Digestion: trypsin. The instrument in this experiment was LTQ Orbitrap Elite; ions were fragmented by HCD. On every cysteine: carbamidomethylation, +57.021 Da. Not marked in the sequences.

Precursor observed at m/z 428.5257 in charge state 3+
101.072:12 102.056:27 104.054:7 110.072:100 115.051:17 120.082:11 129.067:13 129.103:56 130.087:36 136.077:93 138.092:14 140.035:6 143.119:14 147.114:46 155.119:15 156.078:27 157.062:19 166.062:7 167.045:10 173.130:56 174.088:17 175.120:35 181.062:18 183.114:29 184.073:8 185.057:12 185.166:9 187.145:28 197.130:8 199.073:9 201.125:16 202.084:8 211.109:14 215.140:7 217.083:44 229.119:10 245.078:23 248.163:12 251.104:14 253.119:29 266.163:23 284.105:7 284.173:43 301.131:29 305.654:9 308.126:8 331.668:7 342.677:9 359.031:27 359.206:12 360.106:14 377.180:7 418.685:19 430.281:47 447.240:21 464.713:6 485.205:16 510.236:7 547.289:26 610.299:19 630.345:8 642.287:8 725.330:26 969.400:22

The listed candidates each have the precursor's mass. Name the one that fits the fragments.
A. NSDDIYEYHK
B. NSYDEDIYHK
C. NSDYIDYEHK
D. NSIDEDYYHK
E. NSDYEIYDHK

Result: D, NSIDEDYYHK.

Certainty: 0.99
Ions assigned: immonium E (102.06), immonium H (110.07), y(1)-18 (129.10), y(1)-17 (130.09), immonium Y (136.08), y(1) (147.11), a(2) (174.09), b(2)-18 (184.07), b(2)-17 (185.06), b(2) (202.08), y(2)-18 (266.16), y(2) (284.17), y(4)^2+ (305.65), internal DED (360.11), y(6)-18^2+ (418.69), y(3) (447.24), y(7)^2+ (485.21), y(4) (610.30), parent^2+ (642.29), y(5) (725.33), y(7) (969.40)